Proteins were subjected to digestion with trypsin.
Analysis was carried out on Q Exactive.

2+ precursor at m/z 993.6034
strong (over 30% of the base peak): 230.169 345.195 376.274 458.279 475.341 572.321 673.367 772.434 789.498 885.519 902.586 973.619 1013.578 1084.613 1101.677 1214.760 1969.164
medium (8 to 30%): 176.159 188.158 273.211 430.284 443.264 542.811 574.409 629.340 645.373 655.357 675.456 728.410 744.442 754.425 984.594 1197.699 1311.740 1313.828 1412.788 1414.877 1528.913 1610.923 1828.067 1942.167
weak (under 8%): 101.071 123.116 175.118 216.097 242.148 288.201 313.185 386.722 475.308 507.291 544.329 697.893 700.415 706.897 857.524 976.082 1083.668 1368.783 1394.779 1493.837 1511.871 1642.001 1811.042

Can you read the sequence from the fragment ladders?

The precursor is at m/z 993.6034, its charge is 2+, and its neutral mass is 1985.192 Da.

Starting from water plus a proton (19.018), the y series reads from the C-terminus:
y1 376.274: +357.256 = K(+229.16)
y2 475.341: +99.067 = V
y3 574.409: +99.068 = V
y4 675.456: +101.047 = T
y5 789.498: +114.042 = N
y6 902.586: +113.088 = L/I
y7 973.619: +71.033 = A
y8 1101.677: +128.058 = Q
y9 1214.760: +113.083 = L/I
y10 1313.828: +99.068 = V
y11 1414.877: +101.049 = T
y12 1528.913: +114.036 = N
y13 1642.001: +113.088 = L/I
Remainder from the last y ion to MH+: 344.20 = D with the terminal +229.16

In the b series, reading runs from the N-terminus and begins at a proton (1.007):
b1 345.195: +344.188 = D with the terminal +229.16
b2 458.279: +113.084 = L/I
b3 572.321: +114.042 = N
b4 673.367: +101.046 = T
b5 772.434: +99.067 = V
b6 885.519: +113.085 = L/I
b7 1013.578: +128.059 = Q
b8 1084.613: +71.035 = A
b9 1197.699: +113.086 = L/I
b10 1311.740: +114.041 = N
b11 1412.788: +101.048 = T
b13 1610.923: +198.135 = tentatively V + V
Gap from the last b ion to MH+ - H2O: 357.27 = K(+229.16)

(+229.16)-DINTVIQALNTVVK(+229.16) matches; calculated mass 1985.193 Da. Caveat: nothing in these steps tells L from I.

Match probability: 99%
Fragment ions: 376.274 -> y1 +K(+229.16), 475.341 -> y2 +V, 574.409 -> y3 +V, 675.456 -> y4 +T, 789.498 -> y5 +N, 902.586 -> y6 +L, 973.619 -> y7 +A, 1101.677 -> y8 +Q, 1214.760 -> y9 +I, 1313.828 -> y10 +V, 1414.877 -> y11 +T, 1528.913 -> y12 +N, 1642.001 -> y13 +I, 345.195 -> b1 +(+229.16)-D, 458.279 -> b2 +I, 572.321 -> b3 +N, 673.367 -> b4 +T, 772.434 -> b5 +V, 885.519 -> b6 +I, 1013.578 -> b7 +Q, 1084.613 -> b8 +A, 1197.699 -> b9 +L, 1311.740 -> b10 +N, 1412.788 -> b11 +T, 1610.923 -> b13 +VV, 1083.668 -> y8-H2O, 655.357 -> b4-H2O, 754.425 -> b5-H2O, 1394.779 -> b11-H2O, 1493.837 -> b12-H2O, 430.284 -> a2, 544.329 -> a3, 645.373 -> a4, 744.442 -> a5, 857.524 -> a6, 984.594 -> parent-H2O²⁺, 216.097 -> NT internal, 242.148 -> IQ internal, 313.185 -> IQA internal, 101.071 -> imm. Q, 230.169 -> whole tag